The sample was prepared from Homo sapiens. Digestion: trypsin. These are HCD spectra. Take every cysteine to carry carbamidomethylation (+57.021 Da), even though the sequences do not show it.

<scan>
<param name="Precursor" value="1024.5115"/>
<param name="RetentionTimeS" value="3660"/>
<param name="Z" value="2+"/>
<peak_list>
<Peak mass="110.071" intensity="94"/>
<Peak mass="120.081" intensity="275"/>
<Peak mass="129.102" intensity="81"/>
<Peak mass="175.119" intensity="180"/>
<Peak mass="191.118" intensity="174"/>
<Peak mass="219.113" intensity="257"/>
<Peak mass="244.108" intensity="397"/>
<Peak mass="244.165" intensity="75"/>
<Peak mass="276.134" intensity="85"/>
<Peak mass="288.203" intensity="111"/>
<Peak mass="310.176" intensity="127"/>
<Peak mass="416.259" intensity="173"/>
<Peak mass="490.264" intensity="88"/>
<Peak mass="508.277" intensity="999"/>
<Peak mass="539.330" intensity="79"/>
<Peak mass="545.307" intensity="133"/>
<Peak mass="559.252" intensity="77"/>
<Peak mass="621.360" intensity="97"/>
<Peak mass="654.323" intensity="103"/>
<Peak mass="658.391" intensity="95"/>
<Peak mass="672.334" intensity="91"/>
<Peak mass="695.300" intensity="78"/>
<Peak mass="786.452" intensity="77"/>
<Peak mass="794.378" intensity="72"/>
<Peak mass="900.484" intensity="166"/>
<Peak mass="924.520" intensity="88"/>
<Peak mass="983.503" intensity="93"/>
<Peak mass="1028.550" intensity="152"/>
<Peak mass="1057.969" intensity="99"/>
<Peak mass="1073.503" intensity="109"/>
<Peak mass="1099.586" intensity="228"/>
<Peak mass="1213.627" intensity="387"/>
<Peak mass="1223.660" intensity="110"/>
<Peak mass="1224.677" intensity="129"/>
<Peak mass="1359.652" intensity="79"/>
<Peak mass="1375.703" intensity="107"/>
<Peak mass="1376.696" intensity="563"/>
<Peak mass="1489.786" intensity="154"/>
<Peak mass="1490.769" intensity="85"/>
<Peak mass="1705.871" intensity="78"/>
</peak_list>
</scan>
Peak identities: y1 = 175.119, y2 = 288.203, y3 = 416.259, y4 = 545.307, y5 = 658.391, y6 = 786.452, y7 = 900.484, y8 = 1028.550, y9 = 1099.586, y10 = 1213.627, y11 = 1376.696, y12 = 1489.786, y14 = 1705.871, b2 = 244.108, b5 = 559.252, b6 = 672.334, y11-NH3 = 1359.652, b6-H2O = 654.323
Proposed peptide: GWVDTIYNAQNQLQ[+0.9840]QLR
Confidence: 0.95
Elemental formula: C90H138N26O29
Species: Homo sapiens
Precursor neutral mass: 2047.008 Da
Residues whose order the peaks leave open: G1-W2, D4-T5